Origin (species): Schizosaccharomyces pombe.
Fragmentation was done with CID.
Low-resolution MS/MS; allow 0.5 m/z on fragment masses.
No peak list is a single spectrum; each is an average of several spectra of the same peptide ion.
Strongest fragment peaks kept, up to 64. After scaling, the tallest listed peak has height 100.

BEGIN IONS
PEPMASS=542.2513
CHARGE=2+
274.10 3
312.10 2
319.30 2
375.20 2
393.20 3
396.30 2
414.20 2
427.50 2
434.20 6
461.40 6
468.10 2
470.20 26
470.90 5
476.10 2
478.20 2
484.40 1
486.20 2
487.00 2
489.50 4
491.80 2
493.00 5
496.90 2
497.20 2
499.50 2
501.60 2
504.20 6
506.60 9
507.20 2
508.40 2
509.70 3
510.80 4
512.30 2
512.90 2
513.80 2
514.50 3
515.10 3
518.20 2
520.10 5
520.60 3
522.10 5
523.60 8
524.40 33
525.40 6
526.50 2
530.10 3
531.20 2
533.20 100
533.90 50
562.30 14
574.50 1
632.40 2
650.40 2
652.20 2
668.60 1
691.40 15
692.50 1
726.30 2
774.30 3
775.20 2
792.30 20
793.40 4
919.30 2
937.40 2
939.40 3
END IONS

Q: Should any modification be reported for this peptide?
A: Nope.

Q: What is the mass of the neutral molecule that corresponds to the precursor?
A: The m/z less the proton mass (1.00728), all multiplied by 2, is 1082.488 Da.

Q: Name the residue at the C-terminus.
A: Residue: lysine (K).

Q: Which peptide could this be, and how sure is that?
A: GSFTEQDTAK - 0.99

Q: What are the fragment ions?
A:
533.20  p-H2O^2+
470.20  y8^2+
792.30  y7
691.40  y6
562.30  y5
434.20  y4
504.20  b5-H2O
522.10  b5
793.40  y7 isotope
774.30  y7-H2O
393.20  b4
274.10  b3-H2O
939.40  y8
650.40  b6
513.80  y9^2+
375.20  b4-H2O
775.20  y7-H2O isotope
692.50  y6 isotope